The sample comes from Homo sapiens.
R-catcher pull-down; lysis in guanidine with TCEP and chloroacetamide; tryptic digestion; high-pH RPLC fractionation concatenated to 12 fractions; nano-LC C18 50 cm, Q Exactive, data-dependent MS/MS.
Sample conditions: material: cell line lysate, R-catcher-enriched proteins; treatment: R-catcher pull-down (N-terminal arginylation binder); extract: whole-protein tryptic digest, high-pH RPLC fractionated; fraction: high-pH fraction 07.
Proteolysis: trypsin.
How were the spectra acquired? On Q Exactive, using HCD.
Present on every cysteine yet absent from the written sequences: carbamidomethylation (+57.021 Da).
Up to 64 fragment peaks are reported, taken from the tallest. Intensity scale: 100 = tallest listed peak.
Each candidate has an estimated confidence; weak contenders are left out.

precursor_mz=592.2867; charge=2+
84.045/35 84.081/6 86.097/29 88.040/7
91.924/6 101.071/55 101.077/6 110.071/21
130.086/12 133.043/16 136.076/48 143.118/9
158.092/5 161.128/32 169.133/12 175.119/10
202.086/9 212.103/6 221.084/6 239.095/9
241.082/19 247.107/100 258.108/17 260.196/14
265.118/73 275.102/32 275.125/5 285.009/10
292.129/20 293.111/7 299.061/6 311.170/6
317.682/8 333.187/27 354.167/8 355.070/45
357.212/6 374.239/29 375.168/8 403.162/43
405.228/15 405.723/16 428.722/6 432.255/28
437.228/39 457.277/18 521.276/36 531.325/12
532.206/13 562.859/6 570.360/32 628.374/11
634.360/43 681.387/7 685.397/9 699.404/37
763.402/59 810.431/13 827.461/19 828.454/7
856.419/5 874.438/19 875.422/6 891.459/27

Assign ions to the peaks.
84.045 imm. E-H2O
84.081 imm. K-NH3
86.097 imm. L/I
101.071 imm. Q
130.086 y1-NH3
136.076 imm. Y
258.108 internal-QE
260.196 y2
265.118 a2
275.102 b2-H2O
292.129 internal-YQ
293.111 b2
317.682 y5++
357.212 y3-NH3
374.239 y3
375.168 internal-LM(+15.99)N
403.162 b3-H2O
437.228 y7-H2O++
457.277 y4-CH4SO
521.276 y4
532.206 b4-H2O
570.360 y5-CH4SO
634.360 y5
699.404 y6-CH4SO
763.402 y6
827.461 y7-CH4SO
874.438 y7-NH3
891.459 y7

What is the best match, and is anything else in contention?
EYQELM(+15.99)NIK
Probability: 99%